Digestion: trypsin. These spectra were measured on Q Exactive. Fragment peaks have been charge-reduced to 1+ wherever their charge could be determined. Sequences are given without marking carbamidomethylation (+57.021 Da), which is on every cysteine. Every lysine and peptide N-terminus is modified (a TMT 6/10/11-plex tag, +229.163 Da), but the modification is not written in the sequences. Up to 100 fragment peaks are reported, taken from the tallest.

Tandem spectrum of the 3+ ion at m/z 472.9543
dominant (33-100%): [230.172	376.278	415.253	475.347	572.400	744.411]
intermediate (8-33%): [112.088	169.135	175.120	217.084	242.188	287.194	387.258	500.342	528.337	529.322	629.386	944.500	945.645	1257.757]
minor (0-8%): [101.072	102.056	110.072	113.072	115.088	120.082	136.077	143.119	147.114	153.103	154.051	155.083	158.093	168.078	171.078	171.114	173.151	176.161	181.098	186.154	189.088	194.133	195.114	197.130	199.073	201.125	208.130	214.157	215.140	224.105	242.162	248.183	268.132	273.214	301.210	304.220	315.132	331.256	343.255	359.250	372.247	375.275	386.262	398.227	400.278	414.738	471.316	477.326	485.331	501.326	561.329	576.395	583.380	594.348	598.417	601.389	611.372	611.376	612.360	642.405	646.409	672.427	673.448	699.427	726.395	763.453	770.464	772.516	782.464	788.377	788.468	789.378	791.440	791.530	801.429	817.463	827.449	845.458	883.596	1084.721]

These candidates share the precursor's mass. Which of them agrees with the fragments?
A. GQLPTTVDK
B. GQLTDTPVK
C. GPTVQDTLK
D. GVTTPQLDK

Option B: GQLTDTPVK.

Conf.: 0.99
Labelled peaks: imm Q (101.072), int. PV-CO (169.135), int. TD-CO (189.088), int. PV (197.130), int. TD-H2O (199.073), int. LT (215.140), int. TD (217.084), intact tag (230.172), b1 (287.194), y1-NH3 (359.250), y1 (376.278), a2 (387.258), b2-NH3 (398.227), b2 (415.253), y2 (475.347), a3 (500.342), b3 (528.337), y3 (572.400), a4 (601.389), b4-H2O (611.372), b4-NH3 (612.360), b4 (629.386), y4 (673.448), b5 (744.411), y5-H2O (770.464), a6 (817.463), b6-H2O (827.449), b6 (845.458)